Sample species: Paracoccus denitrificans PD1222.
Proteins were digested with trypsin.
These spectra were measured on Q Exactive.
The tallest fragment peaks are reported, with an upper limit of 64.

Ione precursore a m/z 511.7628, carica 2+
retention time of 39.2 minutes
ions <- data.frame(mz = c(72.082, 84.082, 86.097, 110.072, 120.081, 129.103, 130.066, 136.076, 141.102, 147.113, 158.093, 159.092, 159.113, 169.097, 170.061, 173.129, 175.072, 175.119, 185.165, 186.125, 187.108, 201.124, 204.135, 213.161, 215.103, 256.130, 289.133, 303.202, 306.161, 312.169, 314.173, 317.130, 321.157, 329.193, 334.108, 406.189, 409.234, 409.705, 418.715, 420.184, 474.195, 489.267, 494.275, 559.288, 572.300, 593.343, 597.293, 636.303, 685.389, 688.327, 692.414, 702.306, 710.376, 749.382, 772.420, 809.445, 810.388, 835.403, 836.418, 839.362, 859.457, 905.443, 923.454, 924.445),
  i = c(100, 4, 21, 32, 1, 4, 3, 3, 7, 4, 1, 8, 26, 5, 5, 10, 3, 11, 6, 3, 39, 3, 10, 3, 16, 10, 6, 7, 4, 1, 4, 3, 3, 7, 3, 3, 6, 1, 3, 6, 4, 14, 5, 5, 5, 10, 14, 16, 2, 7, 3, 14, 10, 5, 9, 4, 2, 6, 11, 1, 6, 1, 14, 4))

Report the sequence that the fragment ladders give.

For the precursor at m/z 511.7628 in charge state 2+, the neutral mass is 1021.511 Da.

Reading from the C-terminal end, the y series starts at water plus a proton (19.018):
y1 147.113: +128.095 = K
y2 204.135: +57.022 = G
y3 303.202: +99.067 = V
y 489.267: +186.065 = possibly W, or A + D, or E + G
y 636.303: +147.036 = M(+15.99)
y 749.382: +113.079 = L/I
y 836.418: +87.036 = S
y 923.454: +87.036 = S
MH+ minus the last y ion: 99.06 = V

So far the sequence reads VSSLM(ox)[gap 186.065]VGK, with masses in place of the unread parts. Any L could be I.

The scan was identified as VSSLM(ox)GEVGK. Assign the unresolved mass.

186.065: GE, 186.064 by calculation
Total: 1021.511 Da calculated, 1021.511 Da from the precursor.

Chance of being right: 0.99
Matched peaks: {"147.113": "y1", "204.135": "y2", "303.202": "y3", "489.267": "y5", "636.303": "y6", "749.382": "y7", "836.418": "y8", "418.715": "y8 2+", "923.454": "y9", "187.108": "b2", "129.103": "y1-H2O", "186.125": "y2-H2O", "685.389": "y7-CH4SO", "772.420": "y8-CH4SO", "409.705": "y8-H2O 2+", "859.457": "y9-CH4SO", "905.443": "y9-H2O", "169.097": "b2-H2O", "256.130": "b3-H2O", "702.306": "b7-H2O", "159.113": "a2", "173.129": "int. SL-CO", "175.072": "int. SS", "201.124": "int. SL", "334.108": "int. M(ox)GE", "72.082": "immonium V", "84.082": "immonium K-NH3", "86.097": "immonium L/I"}
Another precursor seems to contribute: DVVIGMPHR/2 at m/z 512.28, with y1 175.119, b2 215.103, b3 314.173, y3 409.234, y5 597.293, y6 710.376, y7 809.445